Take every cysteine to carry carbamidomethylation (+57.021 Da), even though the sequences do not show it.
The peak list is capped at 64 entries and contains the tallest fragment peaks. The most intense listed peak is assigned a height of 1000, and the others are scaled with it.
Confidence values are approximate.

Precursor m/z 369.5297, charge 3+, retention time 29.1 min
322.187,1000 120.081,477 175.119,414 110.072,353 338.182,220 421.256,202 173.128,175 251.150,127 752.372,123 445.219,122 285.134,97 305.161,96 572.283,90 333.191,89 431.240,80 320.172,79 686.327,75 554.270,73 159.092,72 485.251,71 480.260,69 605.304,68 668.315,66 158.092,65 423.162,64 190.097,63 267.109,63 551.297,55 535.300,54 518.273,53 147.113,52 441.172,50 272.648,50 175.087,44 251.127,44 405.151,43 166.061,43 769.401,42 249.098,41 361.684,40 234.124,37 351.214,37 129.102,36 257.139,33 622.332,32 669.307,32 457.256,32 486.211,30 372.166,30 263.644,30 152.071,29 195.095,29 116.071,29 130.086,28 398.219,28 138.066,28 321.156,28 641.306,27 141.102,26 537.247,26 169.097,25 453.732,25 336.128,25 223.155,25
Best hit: SLHFSNVFR
Confidence: 0.99
Other candidates: none
Mods: none
Precursor error: +0.4 ppm
Protein match: Apolipoprotein B-100 (APOB, P04114)
Position in protein: 1889-1897
Taxon: Homo sapiens
Precursor neutral mass: 1105.567 Da
Order not fixed by the main ion series: S1-L2
Annotated peaks:
- 175.119: y(1) +R
- 322.187: y(2) +F
- 421.256: y(3) +V
- 535.300: y(4) +N
- 622.332: y(5) +S
- 769.401: y(6) +F
- 257.139: y(6)^3
- 453.732: y(7)^2 +H
- 338.182: b(3) +SLH
- 485.251: b(4) +F
- 572.283: b(5) +S
- 686.327: b(6) +N
- 158.092: y(1)-NH3
- 305.161: y(2)-NH3
- 518.273: y(4)-NH3
- 605.304: y(5)-NH3
- 752.372: y(6)-NH3
- 445.219: y(7)-NH3^2
- 320.172: b(3)-H2O
- 234.124: b(4)-H2O^2
- 554.270: b(5)-H2O
- 668.315: b(6)-H2O
- 173.128: a(2)
- 457.256: a(4)
- 223.155: int LH-CO
- 251.150: int LH
- 285.134: int HF
- 372.166: int HFS
- 398.219: int LHF
- 486.211: int HFSN
- 110.072: imm H
- 120.081: imm F

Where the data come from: Taxonomy: Homo sapiens. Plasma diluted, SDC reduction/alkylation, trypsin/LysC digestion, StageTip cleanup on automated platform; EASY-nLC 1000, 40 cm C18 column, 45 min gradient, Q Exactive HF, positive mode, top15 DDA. Conditions of this sample: material: blood plasma. Fragmentation = HCD.